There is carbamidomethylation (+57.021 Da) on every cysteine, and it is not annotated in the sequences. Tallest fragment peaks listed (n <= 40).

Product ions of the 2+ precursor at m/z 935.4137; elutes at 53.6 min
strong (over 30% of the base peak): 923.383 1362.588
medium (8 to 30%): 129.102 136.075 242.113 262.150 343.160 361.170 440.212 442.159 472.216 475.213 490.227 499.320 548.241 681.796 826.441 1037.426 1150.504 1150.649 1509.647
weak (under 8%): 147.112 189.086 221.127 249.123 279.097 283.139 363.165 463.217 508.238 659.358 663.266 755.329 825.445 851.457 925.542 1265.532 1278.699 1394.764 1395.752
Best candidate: TSATFPDINPYDGNDSR
Match probability: 0.99
PTMs: none
Error: -2.6 ppm
Matched intensity: 71%
Backbone bonds with an ion: 10 of 16
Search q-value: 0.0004
Source protein: Uncharacterized nucleolar protein C2C4.08-like (LOC116306413, A0A6P8J2M6)
Position in protein: 83-99
Order taken from the database: T1-S2, A3-T4, P10-Y11, G13-D15, S16-R17
Peak identities: y12 = 1362.588, y8 = 923.383, y5 = 548.241, b4-H2O = 343.160, y9 = 1037.426, y2 = 262.150, b3-H2O = 242.113, y10 = 1150.504, int. PDIN = 440.212, imm(Y) = 136.075, b5-H2O = 490.227, b4 = 361.170, y13 = 1509.647, y12++ = 681.796, y6 = 663.266, y13++ = 755.329, int. TF = 249.123, y11 = 1265.532, int. YD = 279.097, b5 = 508.238, b2 = 189.086, int. TF-CO = 221.127

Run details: Organism of origin: Actinia fragacea. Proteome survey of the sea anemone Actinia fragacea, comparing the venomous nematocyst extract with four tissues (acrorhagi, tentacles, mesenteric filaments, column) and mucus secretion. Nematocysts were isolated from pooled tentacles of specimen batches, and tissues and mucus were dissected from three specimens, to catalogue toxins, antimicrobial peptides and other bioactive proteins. Conditions of this sample: material: nematocysts; extract: SDT buffer protein extract, trypsin digest. Protease: trypsin. Spectra from Q Exactive HF.